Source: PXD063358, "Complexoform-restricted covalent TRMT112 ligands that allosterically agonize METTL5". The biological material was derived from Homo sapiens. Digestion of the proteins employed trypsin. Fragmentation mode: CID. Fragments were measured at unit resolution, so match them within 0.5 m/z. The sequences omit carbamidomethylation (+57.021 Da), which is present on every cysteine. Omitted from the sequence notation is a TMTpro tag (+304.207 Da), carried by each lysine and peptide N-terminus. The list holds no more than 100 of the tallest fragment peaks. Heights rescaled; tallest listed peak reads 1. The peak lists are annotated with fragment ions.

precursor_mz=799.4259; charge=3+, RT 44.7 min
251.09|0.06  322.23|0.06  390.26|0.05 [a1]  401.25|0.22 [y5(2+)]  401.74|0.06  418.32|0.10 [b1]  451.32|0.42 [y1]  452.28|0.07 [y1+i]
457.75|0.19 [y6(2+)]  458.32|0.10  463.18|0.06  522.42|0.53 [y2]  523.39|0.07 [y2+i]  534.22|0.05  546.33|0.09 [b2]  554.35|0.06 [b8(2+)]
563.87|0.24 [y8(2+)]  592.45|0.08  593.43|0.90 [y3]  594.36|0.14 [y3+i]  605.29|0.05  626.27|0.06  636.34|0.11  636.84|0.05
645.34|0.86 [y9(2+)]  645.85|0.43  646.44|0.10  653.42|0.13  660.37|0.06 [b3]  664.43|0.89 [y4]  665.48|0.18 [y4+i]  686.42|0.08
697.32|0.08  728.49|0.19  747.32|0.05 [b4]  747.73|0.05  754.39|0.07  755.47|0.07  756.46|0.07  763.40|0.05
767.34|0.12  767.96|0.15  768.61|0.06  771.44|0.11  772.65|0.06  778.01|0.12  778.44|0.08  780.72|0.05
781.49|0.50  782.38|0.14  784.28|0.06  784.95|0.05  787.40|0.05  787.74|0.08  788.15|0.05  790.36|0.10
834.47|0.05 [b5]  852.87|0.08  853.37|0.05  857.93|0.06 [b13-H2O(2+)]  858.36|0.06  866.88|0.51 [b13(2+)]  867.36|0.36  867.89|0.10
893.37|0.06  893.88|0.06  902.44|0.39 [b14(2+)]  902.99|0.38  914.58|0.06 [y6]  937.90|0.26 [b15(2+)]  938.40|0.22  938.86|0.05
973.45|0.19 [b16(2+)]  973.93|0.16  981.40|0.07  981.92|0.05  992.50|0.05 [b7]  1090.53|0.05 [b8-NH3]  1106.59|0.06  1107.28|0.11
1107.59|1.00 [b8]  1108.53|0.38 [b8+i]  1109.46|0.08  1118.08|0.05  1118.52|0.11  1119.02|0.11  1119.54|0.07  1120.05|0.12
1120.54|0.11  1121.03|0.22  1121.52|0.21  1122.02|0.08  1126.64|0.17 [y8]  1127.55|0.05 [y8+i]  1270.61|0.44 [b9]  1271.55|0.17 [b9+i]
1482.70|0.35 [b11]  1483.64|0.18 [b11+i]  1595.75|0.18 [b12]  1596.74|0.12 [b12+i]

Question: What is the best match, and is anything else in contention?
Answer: IQNSSGTDYPDIHAAAK (0.99)

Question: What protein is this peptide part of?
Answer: Kinetochore-associated protein 1 (KNTC1, P50748), residues 1786 to 1802.

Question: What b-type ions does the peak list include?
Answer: b1, b2, b3, b4, b5, b7, b8, b9, b11, b12, b13, b14, b15 and b16.

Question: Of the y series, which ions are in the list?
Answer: y1, y2, y3, y4, y5, y6, y8 and y9.